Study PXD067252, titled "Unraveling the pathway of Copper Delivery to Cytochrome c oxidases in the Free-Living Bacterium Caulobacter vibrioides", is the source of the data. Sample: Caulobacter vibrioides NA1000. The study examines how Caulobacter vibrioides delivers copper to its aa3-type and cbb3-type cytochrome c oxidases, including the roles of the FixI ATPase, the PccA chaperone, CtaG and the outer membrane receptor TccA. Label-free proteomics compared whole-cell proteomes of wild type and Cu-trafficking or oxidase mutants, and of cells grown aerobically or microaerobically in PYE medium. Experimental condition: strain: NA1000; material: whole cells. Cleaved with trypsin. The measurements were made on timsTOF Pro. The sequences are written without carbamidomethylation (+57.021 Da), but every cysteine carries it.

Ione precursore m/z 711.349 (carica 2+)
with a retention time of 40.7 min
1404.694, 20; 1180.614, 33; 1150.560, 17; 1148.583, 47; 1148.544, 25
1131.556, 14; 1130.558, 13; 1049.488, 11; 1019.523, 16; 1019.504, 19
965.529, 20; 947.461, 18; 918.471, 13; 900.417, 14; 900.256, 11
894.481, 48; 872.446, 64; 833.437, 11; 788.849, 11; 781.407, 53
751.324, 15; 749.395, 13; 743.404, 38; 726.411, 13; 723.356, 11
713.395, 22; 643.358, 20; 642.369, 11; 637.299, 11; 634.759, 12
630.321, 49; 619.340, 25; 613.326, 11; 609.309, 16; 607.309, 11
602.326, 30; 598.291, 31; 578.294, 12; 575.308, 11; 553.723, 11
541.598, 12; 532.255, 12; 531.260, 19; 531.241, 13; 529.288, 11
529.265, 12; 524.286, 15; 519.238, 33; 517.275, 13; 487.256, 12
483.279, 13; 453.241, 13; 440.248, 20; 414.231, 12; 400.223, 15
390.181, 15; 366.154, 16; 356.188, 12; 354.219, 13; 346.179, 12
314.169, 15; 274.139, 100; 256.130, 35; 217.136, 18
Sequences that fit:
1. TKDWVLEFEPAS (0.99)
Molecular formula: C66H96N14O21 | Calculated mass: 1420.6874 Da | Explained intensity: 33% | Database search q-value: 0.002 | Protein's organism: Caulobacter vibrioides | Precursor neutral mass: 1420.683 Da
Interpreted peaks:
m/z 256.13: y3-H2O
m/z 274.14: y3
m/z 519.24: int(LEFE)
m/z 531.26: b4
m/z 602.33: a5
m/z 630.32: b5
m/z 743.40: b6
m/z 872.45: b7
m/z 1019.52: b8
m/z 1130.56: b9-H2O
m/z 1131.56: b9-NH3
m/z 1148.54: b9